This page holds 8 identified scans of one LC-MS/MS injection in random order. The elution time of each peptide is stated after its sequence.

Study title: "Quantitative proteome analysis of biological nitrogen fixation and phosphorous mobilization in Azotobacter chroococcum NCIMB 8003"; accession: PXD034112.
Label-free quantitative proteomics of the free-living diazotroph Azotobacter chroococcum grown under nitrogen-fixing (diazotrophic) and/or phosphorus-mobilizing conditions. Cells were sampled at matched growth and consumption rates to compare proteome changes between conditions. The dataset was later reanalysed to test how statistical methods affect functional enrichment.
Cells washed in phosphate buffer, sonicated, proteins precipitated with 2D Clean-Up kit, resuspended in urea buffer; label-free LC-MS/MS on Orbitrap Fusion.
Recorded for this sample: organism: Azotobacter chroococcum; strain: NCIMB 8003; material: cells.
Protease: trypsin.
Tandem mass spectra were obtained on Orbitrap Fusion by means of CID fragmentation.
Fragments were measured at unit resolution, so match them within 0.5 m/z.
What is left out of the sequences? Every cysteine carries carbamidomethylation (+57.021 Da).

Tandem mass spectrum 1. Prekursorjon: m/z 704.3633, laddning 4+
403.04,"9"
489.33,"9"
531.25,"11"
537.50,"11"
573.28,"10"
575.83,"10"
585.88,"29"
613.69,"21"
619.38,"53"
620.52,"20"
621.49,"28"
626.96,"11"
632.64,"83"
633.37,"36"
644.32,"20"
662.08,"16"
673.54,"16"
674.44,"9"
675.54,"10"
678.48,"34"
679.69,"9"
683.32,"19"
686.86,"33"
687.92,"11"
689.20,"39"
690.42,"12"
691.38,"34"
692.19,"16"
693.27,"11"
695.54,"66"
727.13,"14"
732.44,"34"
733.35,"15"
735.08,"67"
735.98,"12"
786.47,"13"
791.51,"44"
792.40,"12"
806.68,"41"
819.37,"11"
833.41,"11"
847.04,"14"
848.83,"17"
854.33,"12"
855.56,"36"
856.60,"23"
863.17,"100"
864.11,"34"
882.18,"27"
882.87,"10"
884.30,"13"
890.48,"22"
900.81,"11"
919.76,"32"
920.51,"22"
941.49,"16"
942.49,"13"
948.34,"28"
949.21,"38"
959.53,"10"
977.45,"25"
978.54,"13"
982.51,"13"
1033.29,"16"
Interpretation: DHSLYLGNDRVEPDLLGSTLDQQTK
Estimated probability: 99%
Assignments:
403.04,"9" ?
489.33,"9" ?
531.25,"11" ?
537.50,"11" ?
573.28,"10" ?
575.83,"10" ?
585.88,"29" ?
613.69,"21" ?
619.38,"53" y5
620.52,"20" y5 13C
621.49,"28" ?
626.96,"11" ?
632.64,"83" b17^3
633.37,"36" ?
644.32,"20" ?
662.08,"16" ?
673.54,"16" ?
674.44,"9" ?
675.54,"10" ?
678.48,"34" ?
679.69,"9" ?
683.32,"19" ?
686.86,"33" ?
687.92,"11" ?
689.20,"39" ?
690.42,"12" ?
691.38,"34" ?
692.19,"16" ?
693.27,"11" ?
695.54,"66" ?
727.13,"14" ?
732.44,"34" y6
733.35,"15" y6 13C
735.08,"67" ?
735.98,"12" ?
786.47,"13" b7
791.51,"44" ?
792.40,"12" ?
806.68,"41" b14^2
819.37,"11" ?
833.41,"11" y7
847.04,"14" ?
848.83,"17" ?
854.33,"12" ?
855.56,"36" ?
856.60,"23" ?
863.17,"100" b15^2
864.11,"34" ?
882.18,"27" ?
882.87,"10" ?
884.30,"13" ?
890.48,"22" ?
900.81,"11" y16^2 or y24^3
919.76,"32" b16^2
920.51,"22" ?
941.49,"16" ?
942.49,"13" ?
948.34,"28" b17^2
949.21,"38" ?
959.53,"10" y9-H2O
977.45,"25" y9
978.54,"13" y9 13C
982.51,"13" ?
1033.29,"16" ?
Eluted at 62.9 min

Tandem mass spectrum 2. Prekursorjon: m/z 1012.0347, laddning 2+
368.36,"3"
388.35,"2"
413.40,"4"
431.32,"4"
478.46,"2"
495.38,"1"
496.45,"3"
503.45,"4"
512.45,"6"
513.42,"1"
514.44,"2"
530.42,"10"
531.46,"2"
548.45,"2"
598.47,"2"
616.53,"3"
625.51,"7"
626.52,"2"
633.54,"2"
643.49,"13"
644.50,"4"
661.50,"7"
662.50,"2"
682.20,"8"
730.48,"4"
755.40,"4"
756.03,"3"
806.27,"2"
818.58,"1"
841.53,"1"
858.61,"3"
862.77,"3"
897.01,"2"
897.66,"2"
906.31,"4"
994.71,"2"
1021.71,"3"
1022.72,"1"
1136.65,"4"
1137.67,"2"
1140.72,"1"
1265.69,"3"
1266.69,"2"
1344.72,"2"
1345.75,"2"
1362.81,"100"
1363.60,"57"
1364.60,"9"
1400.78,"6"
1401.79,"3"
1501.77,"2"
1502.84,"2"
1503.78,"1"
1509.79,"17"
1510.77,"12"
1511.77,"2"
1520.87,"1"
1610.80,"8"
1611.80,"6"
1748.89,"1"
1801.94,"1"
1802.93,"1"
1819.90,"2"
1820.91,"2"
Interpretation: VLSLTFPEDYQNLDLAGK
Estimated probability: 99%
Assignments:
368.36,"3" ?
388.35,"2" y4
413.40,"4" b4
431.32,"4" ?
478.46,"2" ?
495.38,"1" ?
496.45,"3" b5-H2O
503.45,"4" y5
512.45,"6" ?
513.42,"1" ?
514.44,"2" b5
530.42,"10" ?
531.46,"2" ?
548.45,"2" ?
598.47,"2" ?
616.53,"3" y6
625.51,"7" ?
626.52,"2" ?
633.54,"2" ?
643.49,"13" b6-H2O
644.50,"4" ?
661.50,"7" b6
662.50,"2" b6 13C
682.20,"8" y12^2
730.48,"4" y7
755.40,"4" y13^2
756.03,"3" ?
806.27,"2" y14^2
818.58,"1" ?
841.53,"1" ?
858.61,"3" y8
862.77,"3" y15^2
897.01,"2" ?
897.66,"2" ?
906.31,"4" y16^2
994.71,"2" ?
1021.71,"3" y9
1022.72,"1" y9 13C
1136.65,"4" y10
1137.67,"2" ?
1140.72,"1" ?
1265.69,"3" y11
1266.69,"2" y11 13C
1344.72,"2" ?
1345.75,"2" ?
1362.81,"100" y12
1363.60,"57" ?
1364.60,"9" ?
1400.78,"6" ?
1401.79,"3" ?
1501.77,"2" ?
1502.84,"2" b13-H2O
1503.78,"1" ?
1509.79,"17" y13
1510.77,"12" y13 13C
1511.77,"2" ?
1520.87,"1" b13
1610.80,"8" y14
1611.80,"6" y14 13C
1748.89,"1" ?
1801.94,"1" ?
1802.93,"1" ?
1819.90,"2" ?
1820.91,"2" ?
Eluted at 74.2 min

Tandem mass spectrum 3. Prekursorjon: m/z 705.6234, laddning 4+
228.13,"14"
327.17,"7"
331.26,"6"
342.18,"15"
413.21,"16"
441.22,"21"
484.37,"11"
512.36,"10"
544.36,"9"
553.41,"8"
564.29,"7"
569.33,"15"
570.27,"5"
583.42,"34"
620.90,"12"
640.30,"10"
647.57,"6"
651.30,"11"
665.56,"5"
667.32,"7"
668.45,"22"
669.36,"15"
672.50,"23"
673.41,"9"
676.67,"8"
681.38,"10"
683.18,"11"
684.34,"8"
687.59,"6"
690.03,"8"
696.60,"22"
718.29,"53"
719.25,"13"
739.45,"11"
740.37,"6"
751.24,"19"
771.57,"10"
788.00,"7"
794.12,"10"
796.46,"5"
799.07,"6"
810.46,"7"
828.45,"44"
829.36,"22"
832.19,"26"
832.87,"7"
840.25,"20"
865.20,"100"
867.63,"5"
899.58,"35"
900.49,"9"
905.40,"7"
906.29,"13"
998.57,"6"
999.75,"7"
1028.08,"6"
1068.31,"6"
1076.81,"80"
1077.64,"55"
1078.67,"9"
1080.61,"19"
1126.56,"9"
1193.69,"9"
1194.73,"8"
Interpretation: VQVNQVPGGMMSNLANQLKEQGALHR
Estimated probability: 99%
Assignments:
228.13,"14" b2
327.17,"7" b3
331.26,"6" ?
342.18,"15" ?
413.21,"16" a4
441.22,"21" b4
484.37,"11" ?
512.36,"10" ?
544.36,"9" ?
553.41,"8" y5
564.29,"7" ?
569.33,"15" b5
570.27,"5" b5 13C
583.42,"34" ?
620.90,"12" ?
640.30,"10" a6
647.57,"6" ?
651.30,"11" b6-NH3
665.56,"5" ?
667.32,"7" ?
668.45,"22" b6
669.36,"15" ?
672.50,"23" ?
673.41,"9" ?
676.67,"8" ?
681.38,"10" y6
683.18,"11" y12^2
684.34,"8" ?
687.59,"6" ?
690.03,"8" ?
696.60,"22" ?
718.29,"53" y20^3
719.25,"13" ?
739.45,"11" y13^2
740.37,"6" ?
751.24,"19" y21^3
771.57,"10" ?
788.00,"7" ?
794.12,"10" y22^3
796.46,"5" y14^2
799.07,"6" ?
810.46,"7" y7
828.45,"44" ?
829.36,"22" ?
832.19,"26" ?
832.87,"7" ?
840.25,"20" y15^2
865.20,"100" y24^3
867.63,"5" ?
899.58,"35" ?
900.49,"9" ?
905.40,"7" y16^2
906.29,"13" ?
998.57,"6" ?
999.75,"7" y18^2
1028.08,"6" y19^2
1068.31,"6" ?
1076.81,"80" y20^2
1077.64,"55" ?
1078.67,"9" ?
1080.61,"19" ?
1126.56,"9" y21^2
1193.69,"9" ?
1194.73,"8" ?
Eluted at 61.8 min

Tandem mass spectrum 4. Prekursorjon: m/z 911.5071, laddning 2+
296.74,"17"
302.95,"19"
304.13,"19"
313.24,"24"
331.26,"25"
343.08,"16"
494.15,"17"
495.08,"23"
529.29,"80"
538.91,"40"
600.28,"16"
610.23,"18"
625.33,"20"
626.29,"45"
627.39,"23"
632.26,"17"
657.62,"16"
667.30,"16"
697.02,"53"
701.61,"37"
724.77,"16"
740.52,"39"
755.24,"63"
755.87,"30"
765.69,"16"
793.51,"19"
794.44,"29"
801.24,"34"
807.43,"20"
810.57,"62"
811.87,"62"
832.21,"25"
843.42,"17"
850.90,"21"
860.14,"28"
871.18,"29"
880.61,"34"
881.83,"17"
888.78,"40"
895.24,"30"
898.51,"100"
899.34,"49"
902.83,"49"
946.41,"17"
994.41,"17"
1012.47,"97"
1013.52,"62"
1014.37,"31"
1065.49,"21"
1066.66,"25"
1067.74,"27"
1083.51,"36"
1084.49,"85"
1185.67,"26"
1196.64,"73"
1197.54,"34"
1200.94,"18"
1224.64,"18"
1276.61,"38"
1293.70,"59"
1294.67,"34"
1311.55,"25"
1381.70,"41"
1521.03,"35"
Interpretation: AELKAIIANPNSAPEQR
Estimated probability: 99%
Assignments:
296.74,"17" ?
302.95,"19" ?
304.13,"19" ?
313.24,"24" ?
331.26,"25" ?
343.08,"16" ?
494.15,"17" ?
495.08,"23" ?
529.29,"80" y4
538.91,"40" ?
600.28,"16" y5
610.23,"18" ?
625.33,"20" ?
626.29,"45" b6
627.39,"23" b6 13C
632.26,"17" ?
657.62,"16" ?
667.30,"16" ?
697.02,"53" ?
701.61,"37" ?
724.77,"16" ?
740.52,"39" ?
755.24,"63" y14^2
755.87,"30" ?
765.69,"16" ?
793.51,"19" b8-NH3
794.44,"29" ?
801.24,"34" y7
807.43,"20" ?
810.57,"62" b8
811.87,"62" ?
832.21,"25" ?
843.42,"17" ?
850.90,"21" ?
860.14,"28" ?
871.18,"29" ?
880.61,"34" ?
881.83,"17" ?
888.78,"40" ?
895.24,"30" ?
898.51,"100" y8
899.34,"49" y8 13C
902.83,"49" parent-H2O^2
946.41,"17" ?
994.41,"17" y9-H2O
1012.47,"97" y9
1013.52,"62" y9 13C
1014.37,"31" ?
1065.49,"21" y10-H2O
1066.66,"25" ?
1067.74,"27" ?
1083.51,"36" y10
1084.49,"85" ?
1185.67,"26" ?
1196.64,"73" y11
1197.54,"34" y11 13C
1200.94,"18" ?
1224.64,"18" ?
1276.61,"38" ?
1293.70,"59" b13
1294.67,"34" b13 13C
1311.55,"25" ?
1381.70,"41" ?
1521.03,"35" ?
Eluted at 41.2 min

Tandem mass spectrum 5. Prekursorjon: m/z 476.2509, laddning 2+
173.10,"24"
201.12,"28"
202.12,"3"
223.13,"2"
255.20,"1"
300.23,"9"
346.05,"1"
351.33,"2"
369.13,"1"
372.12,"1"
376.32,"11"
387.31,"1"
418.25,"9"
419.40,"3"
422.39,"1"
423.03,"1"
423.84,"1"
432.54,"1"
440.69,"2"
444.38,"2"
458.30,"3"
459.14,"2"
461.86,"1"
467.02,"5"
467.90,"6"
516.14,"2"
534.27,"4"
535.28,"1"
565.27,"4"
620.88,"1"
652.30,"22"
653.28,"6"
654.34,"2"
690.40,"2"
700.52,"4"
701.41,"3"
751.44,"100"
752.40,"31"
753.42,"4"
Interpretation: TVVSM(ox)PSSK
Estimated probability: 99%
Assignments:
173.10,"24" a2
201.12,"28" b2
202.12,"3" ?
223.13,"2" ?
255.20,"1" ?
300.23,"9" b3
346.05,"1" ?
351.33,"2" ?
369.13,"1" ?
372.12,"1" ?
376.32,"11" y7^2
387.31,"1" ?
418.25,"9" y4
419.40,"3" y4 13C
422.39,"1" ?
423.03,"1" ?
423.84,"1" ?
432.54,"1" ?
440.69,"2" ?
444.38,"2" ?
458.30,"3" ?
459.14,"2" ?
461.86,"1" ?
467.02,"5" ?
467.90,"6" ?
516.14,"2" b5-H2O
534.27,"4" b5
535.28,"1" b5 13C
565.27,"4" y5
620.88,"1" ?
652.30,"22" y6
653.28,"6" y6 13C
654.34,"2" ?
690.40,"2" a7
700.52,"4" ?
701.41,"3" ?
751.44,"100" y7
752.40,"31" y7 13C
753.42,"4" ?
Eluted at 21.2 min

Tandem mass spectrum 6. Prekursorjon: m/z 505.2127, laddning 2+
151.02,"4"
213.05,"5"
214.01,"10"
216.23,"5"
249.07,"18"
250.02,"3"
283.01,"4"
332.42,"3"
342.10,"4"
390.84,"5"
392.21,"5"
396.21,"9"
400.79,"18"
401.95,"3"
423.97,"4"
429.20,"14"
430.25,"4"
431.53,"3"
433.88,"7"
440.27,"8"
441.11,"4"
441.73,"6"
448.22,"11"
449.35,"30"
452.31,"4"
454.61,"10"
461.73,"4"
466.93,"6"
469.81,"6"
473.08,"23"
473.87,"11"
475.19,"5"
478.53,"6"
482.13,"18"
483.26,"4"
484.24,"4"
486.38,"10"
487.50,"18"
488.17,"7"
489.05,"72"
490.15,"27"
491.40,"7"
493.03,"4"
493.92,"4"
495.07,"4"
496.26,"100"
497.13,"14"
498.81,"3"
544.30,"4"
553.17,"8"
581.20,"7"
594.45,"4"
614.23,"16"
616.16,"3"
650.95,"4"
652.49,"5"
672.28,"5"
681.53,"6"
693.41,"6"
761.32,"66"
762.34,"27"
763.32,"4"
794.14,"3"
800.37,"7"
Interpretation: TM(ox)FNASEGH
Estimated probability: 99%
Assignments:
151.02,"4" ?
213.05,"5" y2
214.01,"10" ?
216.23,"5" ?
249.07,"18" b2
250.02,"3" ?
283.01,"4" ?
332.42,"3" ?
342.10,"4" y3
390.84,"5" ?
392.21,"5" ?
396.21,"9" b3
400.79,"18" ?
401.95,"3" ?
423.97,"4" ?
429.20,"14" y4
430.25,"4" y4 13C
431.53,"3" ?
433.88,"7" ?
440.27,"8" ?
441.11,"4" ?
441.73,"6" ?
448.22,"11" ?
449.35,"30" ?
452.31,"4" ?
454.61,"10" y8^2
461.73,"4" ?
466.93,"6" ?
469.81,"6" ?
473.08,"23" ?
473.87,"11" ?
475.19,"5" ?
478.53,"6" ?
482.13,"18" y5-H2O or a4
483.26,"4" ?
484.24,"4" ?
486.38,"10" ?
487.50,"18" ?
488.17,"7" ?
489.05,"72" ?
490.15,"27" ?
491.40,"7" ?
493.03,"4" ?
493.92,"4" ?
495.07,"4" ?
496.26,"100" parent-H2O^2
497.13,"14" ?
498.81,"3" ?
544.30,"4" ?
553.17,"8" ?
581.20,"7" b5
594.45,"4" ?
614.23,"16" y6
616.16,"3" ?
650.95,"4" ?
652.49,"5" ?
672.28,"5" ?
681.53,"6" ?
693.41,"6" ?
761.32,"66" y7
762.34,"27" y7 13C
763.32,"4" ?
794.14,"3" ?
800.37,"7" ?
Eluted at 25.2 min

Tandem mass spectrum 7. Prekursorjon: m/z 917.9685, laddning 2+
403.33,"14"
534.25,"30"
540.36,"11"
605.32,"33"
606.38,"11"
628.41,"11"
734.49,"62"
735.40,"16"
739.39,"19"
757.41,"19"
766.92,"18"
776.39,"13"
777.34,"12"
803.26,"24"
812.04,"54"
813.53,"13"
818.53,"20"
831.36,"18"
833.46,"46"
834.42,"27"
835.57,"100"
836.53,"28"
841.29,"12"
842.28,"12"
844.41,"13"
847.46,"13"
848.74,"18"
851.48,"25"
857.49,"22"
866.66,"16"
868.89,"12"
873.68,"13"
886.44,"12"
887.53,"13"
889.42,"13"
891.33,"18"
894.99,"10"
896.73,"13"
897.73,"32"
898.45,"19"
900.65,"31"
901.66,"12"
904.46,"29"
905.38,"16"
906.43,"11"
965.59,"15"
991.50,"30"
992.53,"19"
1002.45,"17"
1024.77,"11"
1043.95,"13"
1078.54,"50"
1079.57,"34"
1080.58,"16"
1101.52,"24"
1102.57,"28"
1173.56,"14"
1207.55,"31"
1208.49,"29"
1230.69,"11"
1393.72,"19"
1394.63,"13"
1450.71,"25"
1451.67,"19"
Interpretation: LVATGWESSAVEAMVER
Estimated probability: 99%
Assignments:
403.33,"14" y3
534.25,"30" y4
540.36,"11" ?
605.32,"33" y5
606.38,"11" y5 13C
628.41,"11" b6
734.49,"62" y6
735.40,"16" y6 13C
739.39,"19" b7-H2O
757.41,"19" b7
766.92,"18" ?
776.39,"13" y14^2
777.34,"12" ?
803.26,"24" ?
812.04,"54" y15^2
813.53,"13" ?
818.53,"20" ?
831.36,"18" ?
833.46,"46" y7
834.42,"27" y7 13C
835.57,"100" ?
836.53,"28" ?
841.29,"12" ?
842.28,"12" ?
844.41,"13" b8
847.46,"13" ?
848.74,"18" ?
851.48,"25" ?
857.49,"22" ?
866.66,"16" ?
868.89,"12" ?
873.68,"13" ?
886.44,"12" y8-H2O
887.53,"13" ?
889.42,"13" ?
891.33,"18" ?
894.99,"10" ?
896.73,"13" ?
897.73,"32" ?
898.45,"19" ?
900.65,"31" ?
901.66,"12" ?
904.46,"29" y8
905.38,"16" y8 13C
906.43,"11" ?
965.59,"15" ?
991.50,"30" y9
992.53,"19" y9 13C
1002.45,"17" b10
1024.77,"11" ?
1043.95,"13" ?
1078.54,"50" y10
1079.57,"34" y10 13C
1080.58,"16" ?
1101.52,"24" b11
1102.57,"28" ?
1173.56,"14" ?
1207.55,"31" y11
1208.49,"29" y11 13C
1230.69,"11" b12
1393.72,"19" y12
1394.63,"13" y12 13C
1450.71,"25" y13
1451.67,"19" y13 13C
Eluted at 71.4 min

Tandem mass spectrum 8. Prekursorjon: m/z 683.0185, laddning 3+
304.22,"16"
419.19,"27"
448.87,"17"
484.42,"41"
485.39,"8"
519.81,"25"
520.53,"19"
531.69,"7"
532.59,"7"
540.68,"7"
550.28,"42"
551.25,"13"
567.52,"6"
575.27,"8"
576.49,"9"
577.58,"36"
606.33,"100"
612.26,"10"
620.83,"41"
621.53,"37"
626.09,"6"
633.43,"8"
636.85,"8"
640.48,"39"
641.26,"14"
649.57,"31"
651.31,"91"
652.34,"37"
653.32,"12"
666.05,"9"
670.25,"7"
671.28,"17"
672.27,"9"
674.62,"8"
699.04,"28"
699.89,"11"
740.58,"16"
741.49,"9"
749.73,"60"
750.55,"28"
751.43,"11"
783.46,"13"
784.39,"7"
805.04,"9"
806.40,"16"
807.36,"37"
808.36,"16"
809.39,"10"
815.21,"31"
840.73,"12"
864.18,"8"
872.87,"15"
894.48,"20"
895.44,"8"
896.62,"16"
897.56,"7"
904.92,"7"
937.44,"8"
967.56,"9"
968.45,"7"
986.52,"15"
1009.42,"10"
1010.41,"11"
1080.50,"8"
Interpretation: RPVTTDLLAADSGVTMDER
Estimated probability: 99%
Assignments:
304.22,"16" y2
419.19,"27" y3
448.87,"17" b8^2
484.42,"41" b9^2
485.39,"8" ?
519.81,"25" b10^2
520.53,"19" ?
531.69,"7" ?
532.59,"7" ?
540.68,"7" y10^2
550.28,"42" y4
551.25,"13" y4 13C
567.52,"6" ?
575.27,"8" ?
576.49,"9" y11^2
577.58,"36" b11^2
606.33,"100" ?
612.26,"10" ?
620.83,"41" b12^2
621.53,"37" ?
626.09,"6" ?
633.43,"8" ?
636.85,"8" ?
640.48,"39" b13-H2O^2
641.26,"14" ?
649.57,"31" b13^2
651.31,"91" y5
652.34,"37" y5 13C
653.32,"12" ?
666.05,"9" ?
670.25,"7" ?
671.28,"17" ?
672.27,"9" ?
674.62,"8" ?
699.04,"28" b14^2
699.89,"11" ?
740.58,"16" b15-H2O^2
741.49,"9" ?
749.73,"60" b15^2
750.55,"28" ?
751.43,"11" ?
783.46,"13" b7
784.39,"7" b7 13C
805.04,"9" ?
806.40,"16" ?
807.36,"37" y7
808.36,"16" y7 13C
809.39,"10" ?
815.21,"31" b16^2
840.73,"12" ?
864.18,"8" ?
872.87,"15" ?
894.48,"20" y8
895.44,"8" y8 13C
896.62,"16" b8
897.56,"7" ?
904.92,"7" ?
937.44,"8" ?
967.56,"9" b9
968.45,"7" ?
986.52,"15" ?
1009.42,"10" y9
1010.41,"11" ?
1080.50,"8" y10
Eluted at 53.2 min